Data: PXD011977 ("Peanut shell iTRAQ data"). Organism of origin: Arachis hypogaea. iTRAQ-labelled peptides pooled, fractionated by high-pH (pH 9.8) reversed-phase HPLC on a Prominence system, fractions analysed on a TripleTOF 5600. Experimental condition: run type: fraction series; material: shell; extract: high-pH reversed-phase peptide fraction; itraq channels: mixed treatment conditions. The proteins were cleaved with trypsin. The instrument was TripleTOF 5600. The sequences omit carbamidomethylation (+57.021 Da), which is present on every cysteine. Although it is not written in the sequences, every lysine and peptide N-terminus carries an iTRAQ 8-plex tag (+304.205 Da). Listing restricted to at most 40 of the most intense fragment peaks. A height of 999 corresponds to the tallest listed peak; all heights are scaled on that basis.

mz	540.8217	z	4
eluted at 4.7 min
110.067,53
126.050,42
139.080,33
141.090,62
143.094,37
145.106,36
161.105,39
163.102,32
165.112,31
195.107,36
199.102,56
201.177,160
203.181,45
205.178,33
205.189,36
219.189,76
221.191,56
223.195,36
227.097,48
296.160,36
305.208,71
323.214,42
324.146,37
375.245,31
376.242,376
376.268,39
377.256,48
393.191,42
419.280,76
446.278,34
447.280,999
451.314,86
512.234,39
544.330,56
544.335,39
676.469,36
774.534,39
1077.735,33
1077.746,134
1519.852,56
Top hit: AAPPPESEPPKK
Assignment confidence: fairly high
Formula: C77[13C]21H162N23[15N]3O27 | Calculated mass: 2159.2718 Da | Error: -6.5 ppm | Explained intensity: 35% | Cleavages seen: 4 of 11 | Observed mass: 2159.258 Da
Fragment matches: 447.280 -> b2; 451.314 -> y1; 544.335 -> b3; 1077.735 -> y4